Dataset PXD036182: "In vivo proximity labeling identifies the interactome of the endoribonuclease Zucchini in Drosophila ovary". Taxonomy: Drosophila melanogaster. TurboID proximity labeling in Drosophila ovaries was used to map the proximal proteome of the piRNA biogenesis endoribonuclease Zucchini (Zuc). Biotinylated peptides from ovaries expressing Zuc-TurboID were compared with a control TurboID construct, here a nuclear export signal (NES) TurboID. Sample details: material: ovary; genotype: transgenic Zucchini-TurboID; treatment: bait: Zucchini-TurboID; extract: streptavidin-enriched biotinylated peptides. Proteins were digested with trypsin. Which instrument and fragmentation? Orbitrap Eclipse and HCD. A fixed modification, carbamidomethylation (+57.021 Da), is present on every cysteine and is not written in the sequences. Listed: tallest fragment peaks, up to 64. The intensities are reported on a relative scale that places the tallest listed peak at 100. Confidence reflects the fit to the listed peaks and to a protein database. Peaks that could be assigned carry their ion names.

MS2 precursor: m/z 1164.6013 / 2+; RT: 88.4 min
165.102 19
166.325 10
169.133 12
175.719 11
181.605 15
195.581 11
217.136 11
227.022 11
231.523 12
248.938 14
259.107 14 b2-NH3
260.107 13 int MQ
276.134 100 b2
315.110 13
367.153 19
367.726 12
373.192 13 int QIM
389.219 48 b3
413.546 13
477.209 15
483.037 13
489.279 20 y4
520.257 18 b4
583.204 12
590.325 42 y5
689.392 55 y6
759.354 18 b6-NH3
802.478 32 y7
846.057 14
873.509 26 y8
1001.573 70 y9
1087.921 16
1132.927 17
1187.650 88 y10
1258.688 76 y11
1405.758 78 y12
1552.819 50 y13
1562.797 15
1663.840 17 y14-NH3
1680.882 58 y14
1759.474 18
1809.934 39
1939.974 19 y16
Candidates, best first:
- FQIMQQFFAWQAIVTSQVR (firm)
Monoisotopic mass: 2327.1885 Da; Precursor mass error: -0.2 ppm; Share of listed intensity explained: 71%; Protein: Dynein heavy chain, cytoplasmic (Dhc64C, P37276); Species: Drosophila melanogaster; Observed mass: 2327.188 Da; Order taken from the database: F1-Q2, S16-R19